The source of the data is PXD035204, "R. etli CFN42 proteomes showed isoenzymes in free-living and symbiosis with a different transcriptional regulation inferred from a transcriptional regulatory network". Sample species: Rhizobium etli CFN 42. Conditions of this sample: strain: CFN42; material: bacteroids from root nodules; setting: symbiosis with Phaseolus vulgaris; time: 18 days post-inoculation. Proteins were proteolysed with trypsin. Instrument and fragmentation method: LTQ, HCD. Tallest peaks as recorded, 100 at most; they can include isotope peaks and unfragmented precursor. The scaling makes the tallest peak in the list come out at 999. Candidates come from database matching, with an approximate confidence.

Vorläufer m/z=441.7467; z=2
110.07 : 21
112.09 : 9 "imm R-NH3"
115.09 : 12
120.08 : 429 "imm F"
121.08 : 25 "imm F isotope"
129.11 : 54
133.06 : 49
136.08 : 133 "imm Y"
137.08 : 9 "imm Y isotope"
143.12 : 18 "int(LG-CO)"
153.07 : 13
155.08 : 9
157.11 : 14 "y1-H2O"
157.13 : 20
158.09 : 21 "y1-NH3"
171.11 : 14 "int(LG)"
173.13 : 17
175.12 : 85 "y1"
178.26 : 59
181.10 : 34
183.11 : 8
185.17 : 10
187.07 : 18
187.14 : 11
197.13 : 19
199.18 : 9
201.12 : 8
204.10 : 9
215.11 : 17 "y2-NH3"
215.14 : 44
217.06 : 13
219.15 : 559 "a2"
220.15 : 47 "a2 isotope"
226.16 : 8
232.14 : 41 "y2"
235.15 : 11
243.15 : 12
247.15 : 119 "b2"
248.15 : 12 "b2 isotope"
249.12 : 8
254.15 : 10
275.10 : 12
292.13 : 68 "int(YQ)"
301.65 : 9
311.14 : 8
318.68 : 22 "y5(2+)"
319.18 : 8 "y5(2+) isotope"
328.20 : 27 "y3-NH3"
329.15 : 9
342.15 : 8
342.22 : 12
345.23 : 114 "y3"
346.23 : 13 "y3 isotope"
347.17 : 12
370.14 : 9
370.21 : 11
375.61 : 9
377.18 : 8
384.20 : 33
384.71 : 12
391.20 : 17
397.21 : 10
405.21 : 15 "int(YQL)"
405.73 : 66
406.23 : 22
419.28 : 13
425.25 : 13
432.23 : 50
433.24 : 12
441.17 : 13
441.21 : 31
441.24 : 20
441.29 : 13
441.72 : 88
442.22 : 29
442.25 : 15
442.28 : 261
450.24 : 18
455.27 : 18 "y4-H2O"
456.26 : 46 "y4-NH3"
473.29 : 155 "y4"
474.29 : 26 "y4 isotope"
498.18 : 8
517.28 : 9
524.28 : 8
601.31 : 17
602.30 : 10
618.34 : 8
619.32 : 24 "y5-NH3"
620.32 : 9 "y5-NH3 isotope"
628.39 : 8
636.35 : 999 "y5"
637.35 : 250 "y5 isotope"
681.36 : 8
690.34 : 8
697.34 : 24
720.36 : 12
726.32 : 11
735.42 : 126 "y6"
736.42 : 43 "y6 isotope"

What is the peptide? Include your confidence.
FVYQLGR
Probability correct: 99%